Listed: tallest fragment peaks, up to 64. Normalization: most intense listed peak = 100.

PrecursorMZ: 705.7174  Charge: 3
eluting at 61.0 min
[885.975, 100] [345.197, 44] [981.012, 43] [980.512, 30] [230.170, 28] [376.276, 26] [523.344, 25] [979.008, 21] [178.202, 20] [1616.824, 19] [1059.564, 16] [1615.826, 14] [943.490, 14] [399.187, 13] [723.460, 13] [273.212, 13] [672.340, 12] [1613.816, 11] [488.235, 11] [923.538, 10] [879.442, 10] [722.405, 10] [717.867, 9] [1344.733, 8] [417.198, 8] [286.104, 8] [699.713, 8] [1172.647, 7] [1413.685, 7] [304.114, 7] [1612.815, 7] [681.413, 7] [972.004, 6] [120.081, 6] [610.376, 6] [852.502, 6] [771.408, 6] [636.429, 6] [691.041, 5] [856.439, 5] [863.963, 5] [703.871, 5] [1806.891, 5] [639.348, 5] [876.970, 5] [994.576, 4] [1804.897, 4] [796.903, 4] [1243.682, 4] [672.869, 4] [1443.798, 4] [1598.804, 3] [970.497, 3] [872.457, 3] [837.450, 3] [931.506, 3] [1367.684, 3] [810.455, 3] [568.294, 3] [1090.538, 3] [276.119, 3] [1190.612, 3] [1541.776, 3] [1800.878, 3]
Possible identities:
#1 [+229.1629]-DPTEVTAIGAVEASFK[+229.1629] + a sodium ion in place of a proton (+21.982 Da) (site open) (confidence 90%)
Organism: Mus musculus
Identified fragments:
m/z 120.081: immonium F
m/z 230.170: whole tag
m/z 345.197: b1
m/z 376.276: y1
m/z 523.344: y2
m/z 610.376: y3
m/z 672.340: b4
m/z 672.869: y11 2+
m/z 681.413: y4
m/z 699.713: p-H2O 3+
m/z 722.405: y12 2+
m/z 771.408: b5
m/z 837.450: y14 2+
m/z 872.457: b6
m/z 876.970: y15-H2O 2+
m/z 885.975: y15 2+
m/z 931.506: y6
m/z 943.490: b7
m/z 1059.564: y8
m/z 1172.647: y9
m/z 1243.682: y10
m/z 1344.733: y11
m/z 1443.798: y12

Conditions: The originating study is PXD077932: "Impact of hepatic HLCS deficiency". In terms of species, the sample is from Mus musculus. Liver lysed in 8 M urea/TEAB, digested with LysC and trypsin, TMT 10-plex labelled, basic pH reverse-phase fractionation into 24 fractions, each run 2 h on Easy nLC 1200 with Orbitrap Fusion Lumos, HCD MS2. The sample: run type: fraction series; material: liver; genotype: Hlcs floxed; time: 24 h fasted; tmt mix: eGFP-injected control and iCre-injected Hlcs liver knockout; fraction: 2. Digestion of the proteins employed trypsin. Instrument = Orbitrap Fusion Lumos; fragmentation = HCD.